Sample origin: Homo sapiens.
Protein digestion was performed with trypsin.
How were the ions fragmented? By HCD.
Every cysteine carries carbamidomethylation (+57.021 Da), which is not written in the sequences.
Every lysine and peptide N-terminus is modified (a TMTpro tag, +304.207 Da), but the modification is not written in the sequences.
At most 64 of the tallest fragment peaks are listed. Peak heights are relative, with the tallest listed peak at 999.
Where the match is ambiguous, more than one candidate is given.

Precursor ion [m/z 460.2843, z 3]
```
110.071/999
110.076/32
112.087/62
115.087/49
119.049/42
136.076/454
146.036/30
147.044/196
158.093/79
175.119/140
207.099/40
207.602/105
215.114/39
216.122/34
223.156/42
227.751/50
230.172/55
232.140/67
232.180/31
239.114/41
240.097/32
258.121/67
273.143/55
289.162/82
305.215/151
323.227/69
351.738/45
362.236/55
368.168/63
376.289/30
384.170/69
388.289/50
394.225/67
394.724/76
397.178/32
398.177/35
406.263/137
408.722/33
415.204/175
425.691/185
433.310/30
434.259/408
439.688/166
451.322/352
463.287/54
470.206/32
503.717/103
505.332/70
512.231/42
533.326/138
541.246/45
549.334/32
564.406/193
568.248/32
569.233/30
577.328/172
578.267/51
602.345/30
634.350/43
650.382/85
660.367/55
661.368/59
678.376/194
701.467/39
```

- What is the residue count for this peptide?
  Number of residues: 7.

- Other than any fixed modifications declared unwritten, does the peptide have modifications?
  No, none.

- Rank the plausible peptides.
  - TGNTHLK (probable)

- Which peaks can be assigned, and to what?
  y1 at 451.322 | y2 at 564.406 | y3 at 701.467 | b1 at 406.263 | b2 at 463.287 | b3 at 577.328 | b4 at 678.376 | y1-H2O at 433.310 | b4-H2O at 660.367 | a3 at 549.334 | a4 at 650.382 | immonium H at 110.071 | intact tag at 305.215

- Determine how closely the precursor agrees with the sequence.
  m/z calculated: 460.2815. Resulting error: +6.2 ppm.

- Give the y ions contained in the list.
  y1, y2 and y3.

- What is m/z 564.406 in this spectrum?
  m/z 564.406 is assigned as y2, that is, the last 2 residues (LK), charge 1+.